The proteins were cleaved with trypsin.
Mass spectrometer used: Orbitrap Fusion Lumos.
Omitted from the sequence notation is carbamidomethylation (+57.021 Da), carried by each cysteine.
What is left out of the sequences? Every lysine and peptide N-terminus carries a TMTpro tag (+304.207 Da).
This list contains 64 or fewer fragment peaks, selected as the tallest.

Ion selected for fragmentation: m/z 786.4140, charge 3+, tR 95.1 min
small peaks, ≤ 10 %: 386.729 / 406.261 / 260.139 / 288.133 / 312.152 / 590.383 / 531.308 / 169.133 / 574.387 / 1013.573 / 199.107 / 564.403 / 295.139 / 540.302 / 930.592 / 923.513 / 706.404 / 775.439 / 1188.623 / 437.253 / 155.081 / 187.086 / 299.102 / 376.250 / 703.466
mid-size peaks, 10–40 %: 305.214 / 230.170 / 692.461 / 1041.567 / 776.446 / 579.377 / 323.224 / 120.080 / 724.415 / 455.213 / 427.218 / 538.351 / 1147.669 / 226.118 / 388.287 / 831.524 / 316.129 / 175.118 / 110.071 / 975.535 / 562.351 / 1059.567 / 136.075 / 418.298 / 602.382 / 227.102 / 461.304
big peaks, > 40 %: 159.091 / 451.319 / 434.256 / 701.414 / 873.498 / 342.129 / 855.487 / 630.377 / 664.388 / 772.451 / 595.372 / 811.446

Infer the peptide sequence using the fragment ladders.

Precursor: m/z 786.4140; charge: 3+; neutral mass: 2356.220 Da.

y ions read from the C-terminal end; the starting point is water plus a proton (19.018):
y1 451.319: +432.301 = K(+304.21)
y2 538.351: +87.032 = S
y3 595.372: +57.021 = G
y4 724.415: +129.043 = E
y5 811.446: +87.031 = S
Remaining mass between the last y ion and MH+: 1545.78 = an unassigned stretch

Start at 1.007 (a proton) and follow the b series from the N-terminus:
b1 434.256: +433.249 = E with the terminal +304.21
b2 531.308: +97.052 = P
b3 630.377: +99.069 = V
b4 701.414: +71.037 = A
b5 772.451: +71.037 = A
b6 873.498: +101.047 = T
b7 1059.567: +186.069 = W
b8 1188.623: +129.056 = E

Joining the ladders at b 1188.623 and y 811.446: 358.17 = an unassigned stretch

So far the sequence reads EPVAATWE<358.17>SEGSK, with masses in place of the unread parts.

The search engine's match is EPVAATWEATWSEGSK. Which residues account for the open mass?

358.17 Da is ATW, whose residues add up to 358.164.
Calculated mass 2356.220 Da; observed 2356.220 Da.

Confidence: 99%
Interpreted peaks: W immonium (159.091) | internal TW-CO (260.139) | internal TW (288.133) | cleaved tag (305.214) | internal WE (316.129) | a1 (406.261) | b1 (434.256) | y1 (451.319) | b2 (531.308) | y2 (538.351) | y3 (595.372) | a3 (602.382) | b3 (630.377) | b4 (701.414) | y4-H2O (706.404) | y4 (724.415) | b5 (772.451) | y5 (811.446) | b6-H2O (855.487) | b6 (873.498) | b7-H2O (1041.567) | b7 (1059.567) | b8 (1188.623)